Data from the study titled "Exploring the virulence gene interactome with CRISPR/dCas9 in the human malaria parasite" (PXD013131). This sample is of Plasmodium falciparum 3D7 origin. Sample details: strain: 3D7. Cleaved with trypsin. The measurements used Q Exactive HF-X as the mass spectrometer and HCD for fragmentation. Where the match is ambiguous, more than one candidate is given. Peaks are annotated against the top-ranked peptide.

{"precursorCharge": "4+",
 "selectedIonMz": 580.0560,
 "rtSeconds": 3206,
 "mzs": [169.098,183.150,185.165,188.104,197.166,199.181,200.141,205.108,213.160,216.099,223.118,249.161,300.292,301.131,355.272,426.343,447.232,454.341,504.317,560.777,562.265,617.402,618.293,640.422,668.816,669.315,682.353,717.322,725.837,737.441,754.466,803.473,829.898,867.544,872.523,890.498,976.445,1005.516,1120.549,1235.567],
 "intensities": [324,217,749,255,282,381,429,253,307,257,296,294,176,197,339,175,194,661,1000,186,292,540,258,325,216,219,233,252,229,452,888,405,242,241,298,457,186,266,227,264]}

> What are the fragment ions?
* 185.165 = IV-CO internal
* 188.104 = NT-CO internal
* 200.141 = AK internal
* 213.160 = IV internal
* 216.099 = NT internal
* 301.131 = WN internal
* 355.272 = b3
* 426.343 = a4
* 454.341 = b4
* 504.317 = y5
* 560.777 = y11(2+)
* 617.402 = y6
* 618.293 = y12(2+)
* 640.422 = b5
* 668.816 = y13(2+)
* 669.315 = y13(2+) isotope
* 717.322 = y14-NH3(2+)
* 725.837 = y14(2+)
* 737.441 = b6-NH3
* 754.466 = b6
* 803.473 = y8
* 867.544 = b7
* 890.498 = y9
* 1005.516 = y10
* 1120.549 = y11
* 1235.567 = y12

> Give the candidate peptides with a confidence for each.
KLIVWNINTDDDSGEIGTAKK (0.99)